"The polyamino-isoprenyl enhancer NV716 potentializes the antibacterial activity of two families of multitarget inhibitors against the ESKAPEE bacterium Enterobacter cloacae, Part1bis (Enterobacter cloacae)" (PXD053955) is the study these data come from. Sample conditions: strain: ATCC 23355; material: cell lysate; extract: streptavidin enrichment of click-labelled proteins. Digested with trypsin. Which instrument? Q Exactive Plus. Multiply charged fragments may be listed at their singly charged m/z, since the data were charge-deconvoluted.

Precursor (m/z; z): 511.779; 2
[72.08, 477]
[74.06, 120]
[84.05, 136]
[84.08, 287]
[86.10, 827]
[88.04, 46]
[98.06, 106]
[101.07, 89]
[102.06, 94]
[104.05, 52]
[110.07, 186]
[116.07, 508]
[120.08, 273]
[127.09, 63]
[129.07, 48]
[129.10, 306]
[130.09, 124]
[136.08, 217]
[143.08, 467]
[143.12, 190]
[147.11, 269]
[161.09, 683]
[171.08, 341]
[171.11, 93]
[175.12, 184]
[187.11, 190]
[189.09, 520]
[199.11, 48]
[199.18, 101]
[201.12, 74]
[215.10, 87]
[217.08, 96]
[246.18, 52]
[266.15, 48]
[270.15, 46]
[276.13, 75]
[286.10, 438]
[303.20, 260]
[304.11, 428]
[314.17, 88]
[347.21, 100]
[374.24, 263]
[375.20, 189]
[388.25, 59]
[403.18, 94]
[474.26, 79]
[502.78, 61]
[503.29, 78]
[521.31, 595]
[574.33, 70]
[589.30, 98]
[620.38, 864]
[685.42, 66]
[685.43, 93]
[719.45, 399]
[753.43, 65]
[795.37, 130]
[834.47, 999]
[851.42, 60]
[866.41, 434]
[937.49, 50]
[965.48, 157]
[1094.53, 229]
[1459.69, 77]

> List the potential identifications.
STDVVFAGVK 99%

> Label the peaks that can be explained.
834.47 = y8, 620.38 = y6, 161.09 = a2, 521.31 = y5, 189.09 = b2, 72.08 = immonium V, 286.10 = b3-H2O, 304.11 = b3, 719.45 = y7, 171.08 = b2-H2O, 129.10 = y1-H2O, 84.08 = immonium K-NH3, 120.08 = immonium F, 147.11 = y1, 374.24 = y4, 303.20 = y3, 187.11 = int. DV-CO, 130.09 = y1-NH3, 74.06 = immonium T, 217.08 = int. TD, 403.18 = b4, 101.07 = int. AG-CO, 314.17 = int. DVV, 215.10 = int. DV, 276.13 = int. FAG, 502.78 = parent-H2O++, 246.18 = y2, 129.07 = int. AG, 88.04 = immonium D

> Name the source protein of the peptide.
Glutathione transferase (DA103_17760, A0A2T4XXH3), residues 121 to 130; number of other genes with the same peptide: 6.

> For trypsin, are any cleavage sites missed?
It has none.